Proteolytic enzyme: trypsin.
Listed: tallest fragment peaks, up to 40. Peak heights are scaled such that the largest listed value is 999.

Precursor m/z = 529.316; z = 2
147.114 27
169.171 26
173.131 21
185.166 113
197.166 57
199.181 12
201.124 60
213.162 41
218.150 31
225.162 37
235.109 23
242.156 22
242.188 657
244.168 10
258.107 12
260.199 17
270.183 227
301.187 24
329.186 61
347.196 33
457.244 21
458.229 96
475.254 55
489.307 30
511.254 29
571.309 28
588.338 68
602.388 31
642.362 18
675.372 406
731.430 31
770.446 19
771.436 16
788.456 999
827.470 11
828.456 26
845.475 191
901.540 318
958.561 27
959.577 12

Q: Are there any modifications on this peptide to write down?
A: No reportable modification.

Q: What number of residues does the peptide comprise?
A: Peptide length = 9 residues.

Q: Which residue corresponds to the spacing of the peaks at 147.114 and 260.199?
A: For a gap of 113.085, the match is leucine or isoleucine (L/I), with residue mass 113.084.

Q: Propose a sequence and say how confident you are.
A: VLNELTQLK
Assignment confidence: fairly high

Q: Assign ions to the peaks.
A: 147.114 y1; 185.166 a2; 213.162 b2; 242.188 y2-H2O; 260.199 y2; 489.307 y4; 602.388 y5; 731.430 y6; 827.470 y7-H2O; 828.456 y7-NH3; 845.475 y7; 958.561 y8